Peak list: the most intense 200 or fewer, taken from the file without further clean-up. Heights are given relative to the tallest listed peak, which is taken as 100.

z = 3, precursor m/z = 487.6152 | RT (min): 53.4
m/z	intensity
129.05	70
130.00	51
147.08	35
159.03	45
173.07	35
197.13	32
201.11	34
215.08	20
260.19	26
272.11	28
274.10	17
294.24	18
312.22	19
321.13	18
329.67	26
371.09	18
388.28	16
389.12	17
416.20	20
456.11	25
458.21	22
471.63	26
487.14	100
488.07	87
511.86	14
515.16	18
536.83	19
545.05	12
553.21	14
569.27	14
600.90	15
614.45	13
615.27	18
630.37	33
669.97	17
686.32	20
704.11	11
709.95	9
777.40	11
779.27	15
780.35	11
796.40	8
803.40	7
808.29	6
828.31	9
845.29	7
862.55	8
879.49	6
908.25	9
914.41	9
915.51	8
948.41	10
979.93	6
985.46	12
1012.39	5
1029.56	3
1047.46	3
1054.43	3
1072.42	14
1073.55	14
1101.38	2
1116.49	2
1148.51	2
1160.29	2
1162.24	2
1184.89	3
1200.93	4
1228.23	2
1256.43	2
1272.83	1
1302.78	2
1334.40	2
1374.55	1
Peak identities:
ion	m/z
y1	147.08
y5	615.27
y6	686.32
y8	914.41
y9	985.46
y10	1072.42
y10(2+)	536.83
y12	1272.83
b4	389.12
b6(2+)	274.10
y1-H2O	129.05
y10-H2O	1054.43
b3-H2O	272.11
b9-H2O	828.31
b10-H2O(2+)	471.63
b4-H2O or y3-NH3	371.09
y3 or b8(2+)	388.28
b5-H2O or y8(2+)	458.21
Peptide matches:
1) TSTVSADLANLLKK (0.98)
Modified residues: none; Calculated monoisotopic mass: 1459.8246 Da; Error: -0.6 ppm; Measured neutral mass: 1459.824 Da; Residues the ladder does not order: T1-S2, T3-V4, D7-L8, N10-K13

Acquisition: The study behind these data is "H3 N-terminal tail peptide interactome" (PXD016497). The sample under study is from Xenopus laevis. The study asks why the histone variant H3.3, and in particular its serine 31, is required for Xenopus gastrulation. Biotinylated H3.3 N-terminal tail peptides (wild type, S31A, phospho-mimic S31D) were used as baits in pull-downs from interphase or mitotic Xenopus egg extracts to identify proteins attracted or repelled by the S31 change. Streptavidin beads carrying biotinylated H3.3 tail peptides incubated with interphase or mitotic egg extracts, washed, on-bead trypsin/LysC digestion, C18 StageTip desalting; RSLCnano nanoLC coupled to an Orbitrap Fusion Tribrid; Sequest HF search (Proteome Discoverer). The digestion used trypsin. Peptides were fragmented with HCD. Fragment tolerance: 0.5 m/z.